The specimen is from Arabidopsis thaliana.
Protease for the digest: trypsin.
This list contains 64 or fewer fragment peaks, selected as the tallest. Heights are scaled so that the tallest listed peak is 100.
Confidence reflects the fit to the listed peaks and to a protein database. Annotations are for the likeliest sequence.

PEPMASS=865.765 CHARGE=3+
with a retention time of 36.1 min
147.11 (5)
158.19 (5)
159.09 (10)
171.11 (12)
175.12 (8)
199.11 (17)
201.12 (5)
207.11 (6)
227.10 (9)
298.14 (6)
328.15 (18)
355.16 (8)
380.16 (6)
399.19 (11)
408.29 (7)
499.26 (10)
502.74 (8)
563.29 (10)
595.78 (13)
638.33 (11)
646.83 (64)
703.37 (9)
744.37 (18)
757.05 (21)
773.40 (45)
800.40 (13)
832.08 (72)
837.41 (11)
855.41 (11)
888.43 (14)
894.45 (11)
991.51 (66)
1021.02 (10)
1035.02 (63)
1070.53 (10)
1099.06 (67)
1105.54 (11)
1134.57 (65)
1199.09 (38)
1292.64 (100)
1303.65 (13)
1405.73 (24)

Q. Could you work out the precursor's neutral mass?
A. From (m/z − 1.00728) × 3 we get 2594.273 Da.

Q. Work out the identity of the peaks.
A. imm(W) 159.09, a2 171.11, y1 175.12, b2 199.11, int(PE) 227.10, int(PEA) 298.14, b3 328.15, int(PEAG) 355.16, b4 399.19, b11²⁺ 502.74, b12²⁺ 595.78, y12²⁺ 646.83, y13²⁺ 703.37, y7 773.40, y24³⁺ 832.08, y8 888.43, y18²⁺ 991.51, y19²⁺ 1035.02, y20²⁺ 1070.53, y21²⁺ 1099.06, y22²⁺ 1134.57, y23²⁺ 1199.09, y12 1292.64, b13 1303.65, y13 1405.73

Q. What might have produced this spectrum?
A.
1. TPEAGASPVGHWIPAHVDHYGLGAR [almost certain]